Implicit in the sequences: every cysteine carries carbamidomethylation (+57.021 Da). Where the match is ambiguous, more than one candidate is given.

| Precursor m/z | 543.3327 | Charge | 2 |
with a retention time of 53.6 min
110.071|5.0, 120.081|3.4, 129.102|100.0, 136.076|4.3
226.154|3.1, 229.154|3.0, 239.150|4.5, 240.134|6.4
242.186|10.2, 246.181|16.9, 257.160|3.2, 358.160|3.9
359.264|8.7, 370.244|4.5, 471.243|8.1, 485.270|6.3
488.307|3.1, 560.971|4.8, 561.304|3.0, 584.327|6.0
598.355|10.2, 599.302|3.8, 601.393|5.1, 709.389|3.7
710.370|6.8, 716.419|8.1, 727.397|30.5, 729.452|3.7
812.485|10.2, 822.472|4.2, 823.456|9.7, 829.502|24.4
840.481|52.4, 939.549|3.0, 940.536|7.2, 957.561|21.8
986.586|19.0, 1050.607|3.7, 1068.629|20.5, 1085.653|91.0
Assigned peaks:
- y2-NH3, 229.154
- b2-H2O, 239.150
- b2-NH3, 240.134
- LK internal, 242.186
- y2, 246.181
- b2, 257.160
- DIE internal, 358.160
- y3, 359.264
- b3, 370.244
- LDIE internal, 471.243
- b4, 485.270
- y4, 488.307
- b5, 598.355
- y5, 601.393
- b6-H2O, 709.389
- b6-NH3, 710.370
- y6, 716.419
- b6, 727.397
- a7, 812.485
- b7-H2O, 822.472
- b7-NH3, 823.456
- y7, 829.502
- b7, 840.481
- y8-H2O, 939.549
- y8-NH3, 940.536
- y8, 957.561
- precursor, 1085.653
Best candidate: KQLDIELKV
Reliability: 99%
Mods: none
Calculated mass: 1084.6492 Da
Mass error: +1.5 ppm
Bonds covered: 7 of 8
Measured neutral mass: 1084.651 Da

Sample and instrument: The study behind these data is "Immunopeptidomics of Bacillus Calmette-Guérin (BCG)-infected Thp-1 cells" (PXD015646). Experimental condition: organism: Homo sapiens infected with Mycobacterium bovis BCG; strain: THP-1; material: macrophage-like cells (PMA-differentiated); treatment: infection with BCG-GFP; extract: HLA class I-bound peptides (W6/32 immunoprecipitation); fraction: pooled even HPLC fractions. Peptides analyzed as is, no protease digest. Instrument for these spectra: Orbitrap Fusion Lumos.